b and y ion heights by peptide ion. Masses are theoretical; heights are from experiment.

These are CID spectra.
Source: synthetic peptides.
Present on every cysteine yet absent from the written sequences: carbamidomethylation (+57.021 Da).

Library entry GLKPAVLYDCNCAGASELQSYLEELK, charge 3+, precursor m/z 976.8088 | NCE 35
• 299.2078 — 1.00 "b3",
• 389.2395 — 9.00 "y3",
• 396.2605 — 13.00 "b4",
• 467.2976 — 4.00 "b5",
• 505.2637 — 1.00 "y8^2",
• 518.2820 — 22.00 "y4",
• 559.2892 — 2.00 "b10^2",
• 561.8057 — 2.00 "y9^2",
• 566.3661 — 23.00 "b6",
• 616.3106 — 2.00 "b11^2",
• 626.3270 — 4.00 "y10^2",
• 631.3661 — 27.00 "y5",
• 669.8430 — 2.00 "y11^2",
• 679.4501 — 22.00 "b7",
• 696.3259 — 7.00 "b12^2",
• 705.3616 — 5.00 "y12^2",
• 731.8445 — 7.00 "b13^2",
• 733.8723 — 3.00 "y13^2",
• 760.3552 — 8.00 "b14^2",
• 769.3909 — 9.00 "y14^2",
• 794.4294 — 36.01 "y6",
• 795.8738 — 23.00 "b15^2",
• 839.3898 — 11.00 "b16^2",
• 842.5134 — 28.00 "b8",
• 849.4062 — 11.00 "y15^2",
• 881.4615 — 100.00 "y7",
• 903.9111 — 33.01 "b17^2",
• 906.4276 — 6.00 "y16^2",
• 957.5404 — 17.00 "b9",
• 960.4531 — 31.01 "b18^2",
• 986.4430 — 1.00 "y17^2",
• 1009.5201 — 85.01 "y8",
• 1024.4824 — 26.00 "b19^2",
• 1043.9564 — 9.00 "y18^2",
• 1067.9984 — 15.00 "b20^2",
• 1117.5710 — 13.00 "b10",
• 1122.6041 — 81.98 "y9",
• 1125.4882 — 30.00 "y19^2",
• 1149.5302 — 9.00 "b21^2",
• 1182.0302 — 12.00 "y20^2",
• 1206.0721 — 11.00 "b22^2",
• 1231.6140 — 14.00 "b11",
• 1251.6467 — 40.99 "y10",
• 1267.0829 — 2.00 "y22^2",
• 1270.5934 — 18.01 "b23^2",
• 1315.6093 — 40.99 "y23^2",
• 1335.1147 — 20.00 "b24^2",
• 1338.6787 — 85.01 "y11",
• 1379.6567 — 7.00 "y24^2",
• 1391.6447 — 24.00 "b12",
• 1409.7158 — 17.00 "y12",
• 1462.6818 — 16.00 "b13",
• 1466.7373 — 47.00 "y13",
• 1519.7032 — 5.00 "b14",
• 1537.7744 — 14.00 "y14",
• 1590.7404 — 6.00 "b15",
• 1677.7723 — 2.00 "b16",
• 1697.8051 — 2.00 "y15",
• 1806.8149 — 2.00 "b17",
• 1919.8990 — 2.00 "b18"

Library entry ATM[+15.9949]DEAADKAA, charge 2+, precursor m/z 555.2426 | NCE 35
• 161.0921 — 2.00 "y2",
• 289.1870 — 5.00 "y3",
• 320.1275 — 2.00 "b3",
• 404.2140 — 9.00 "y4",
• 435.1544 — 4.00 "b4",
• 469.2002 — 13.00 "y9^2",
• 475.2511 — 35.01 "y5",
• 510.7188 — 100.00 "b10^2",
• 519.7241 — 6.00 "y10^2",
• 546.2882 — 36.01 "y6",
• 564.1970 — 5.00 "b5",
• 635.2341 — 9.00 "b6",
• 675.3308 — 6.00 "y7",
• 706.2712 — 9.00 "b7",
• 790.3577 — 8.00 "y8",
• 821.2982 — 13.00 "b8",
• 937.3931 — 8.00 "y9",
• 949.3931 — 23.00 "b9",
• 1020.4302 — 1.00 "b10"

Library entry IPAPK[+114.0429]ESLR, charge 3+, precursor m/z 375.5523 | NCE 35
• 175.1190 — 6.00 "y1",
• 211.1441 — 3.00 "b2",
• 282.1812 — 2.00 "b3",
• 288.2030 — 2.00 "y2",
• 311.1896 — 9.00 "b5^2",
• 422.2378 — 12.00 "y6^2",
• 457.7563 — 16.00 "y7^2",
• 504.2776 — 7.00 "y4",
• 506.2827 — 100.00 "y8^2"

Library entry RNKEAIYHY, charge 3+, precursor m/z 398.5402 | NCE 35
• 136.0793 — 18.01 "b2^2",
• 182.0812 — 22.00 "y1",
• 264.6481 — 21.00 "b4^2",
• 271.1513 — 10.00 "b2",
• 298.1474 — 8.00 "y4^2",
• 300.1666 — 7.00 "b5^2",
• 319.1401 — 9.00 "y2",
• 333.6659 — 2.00 "y5^2",
• 356.7086 — 5.00 "b6^2",
• 438.2403 — 5.00 "b7^2",
• 482.2034 — 28.00 "y3",
• 506.7698 — 100.00 "b8^2",
• 528.2889 — 5.00 "b4",
• 595.2875 — 13.00 "y4",
• 599.3260 — 2.00 "b5",
• 666.3246 — 20.00 "y5",
• 795.3672 — 2.00 "y6"